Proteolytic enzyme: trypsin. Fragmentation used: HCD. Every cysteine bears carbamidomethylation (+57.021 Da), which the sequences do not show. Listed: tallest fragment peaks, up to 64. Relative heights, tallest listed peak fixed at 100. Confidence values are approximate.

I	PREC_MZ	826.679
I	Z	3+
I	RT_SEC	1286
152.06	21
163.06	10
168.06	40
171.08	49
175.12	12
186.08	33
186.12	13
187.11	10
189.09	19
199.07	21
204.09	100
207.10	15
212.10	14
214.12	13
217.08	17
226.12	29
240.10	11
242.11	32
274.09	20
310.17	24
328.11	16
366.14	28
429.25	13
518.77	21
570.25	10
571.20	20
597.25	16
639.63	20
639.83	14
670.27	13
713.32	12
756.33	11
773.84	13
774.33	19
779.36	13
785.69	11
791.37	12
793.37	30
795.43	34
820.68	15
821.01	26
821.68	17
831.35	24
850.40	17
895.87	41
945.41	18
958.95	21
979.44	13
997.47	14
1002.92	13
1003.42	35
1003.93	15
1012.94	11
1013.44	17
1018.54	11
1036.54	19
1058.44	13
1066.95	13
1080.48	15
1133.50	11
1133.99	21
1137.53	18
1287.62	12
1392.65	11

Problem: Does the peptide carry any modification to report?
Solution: None to report.

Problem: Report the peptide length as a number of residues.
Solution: Its length is 22 residues.

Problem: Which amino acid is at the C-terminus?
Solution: That is lysine (K).

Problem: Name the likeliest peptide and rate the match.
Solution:
#1 ESEQDVEDSQNHTGEPVGDDYK [firm]

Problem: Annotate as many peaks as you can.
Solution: 189.09 a2+, 199.07 b2-H2O+, 217.08 b2+, 310.17 y2+, 328.11 b3-H2O+, 571.20 b5-H2O+, 597.25 y5+, 670.27 b6-H2O+, 773.84 y14++, 793.37 y7+, 820.68 prec-H2O+++, 821.01 prec-NH3+++, 831.35 y15++, 895.87 y16++, 945.41 y17++, 979.44 y9+, 1002.92 y18++, 1058.44 y19-NH3++, 1066.95 y19++, 1080.48 y10+

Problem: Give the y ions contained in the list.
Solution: y2, y5, y7, y9, y10, y14, y15, y16, y17, y18 and y19.